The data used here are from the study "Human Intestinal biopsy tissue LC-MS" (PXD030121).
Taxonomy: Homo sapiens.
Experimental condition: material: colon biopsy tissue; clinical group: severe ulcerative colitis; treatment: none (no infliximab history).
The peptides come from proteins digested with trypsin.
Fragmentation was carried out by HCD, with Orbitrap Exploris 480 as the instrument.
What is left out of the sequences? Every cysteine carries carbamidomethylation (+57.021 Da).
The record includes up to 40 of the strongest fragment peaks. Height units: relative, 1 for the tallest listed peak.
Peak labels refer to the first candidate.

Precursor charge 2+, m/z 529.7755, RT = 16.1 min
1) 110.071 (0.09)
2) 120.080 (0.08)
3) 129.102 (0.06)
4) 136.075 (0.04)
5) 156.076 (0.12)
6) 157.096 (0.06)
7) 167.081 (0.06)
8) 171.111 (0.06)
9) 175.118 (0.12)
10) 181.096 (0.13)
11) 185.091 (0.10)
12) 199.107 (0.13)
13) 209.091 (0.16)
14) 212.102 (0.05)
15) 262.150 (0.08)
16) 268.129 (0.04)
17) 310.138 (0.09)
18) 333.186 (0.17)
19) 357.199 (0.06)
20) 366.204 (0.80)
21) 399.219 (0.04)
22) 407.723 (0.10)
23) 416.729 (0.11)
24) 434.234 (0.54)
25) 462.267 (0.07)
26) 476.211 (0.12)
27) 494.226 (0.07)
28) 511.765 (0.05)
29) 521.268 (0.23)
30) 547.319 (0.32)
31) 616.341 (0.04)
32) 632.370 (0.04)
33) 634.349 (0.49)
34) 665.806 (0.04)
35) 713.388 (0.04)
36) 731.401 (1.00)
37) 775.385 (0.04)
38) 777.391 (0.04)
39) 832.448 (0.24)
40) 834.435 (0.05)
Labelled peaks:
| m/z | ion |
|---|---|
| 175.118 | y1 +R |
| 262.150 | y2 +S |
| 333.186 | y3 +A |
| 434.234 | y4 +T |
| 547.319 | y5 +L |
| 634.349 | y6 +S |
| 731.401 | y7 +P |
| 366.204 | y7²⁺ |
| 832.448 | y8 +T |
| 416.729 | y8²⁺ |
| 616.341 | y6-H2O |
| 713.388 | y7-H2O |
| 357.199 | y7-H2O²⁺ |
| 407.723 | y8-H2O²⁺ |
| 209.091 | b2-H2O |
| 310.138 | b3-H2O |
| 494.226 | b5-H2O |
| 199.107 | a2 |
| 157.096 | int PS-CO |
| 167.081 | int PS-H2O |
| 185.091 | int PS |
| 399.219 | int TPSL |
Proposed sequence: EPTPSLTASR, near certain, 99%
Formula: C44H75N13O17
Monoisotopic mass: 1057.5404 Da
Mass error: -3.7 ppm
Matched intensity: 78%
Cleavages seen: 8 of 9
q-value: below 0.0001
Species: Homo sapiens
Precursor neutral mass: 1057.536 Da
Order taken from the database: E1-P2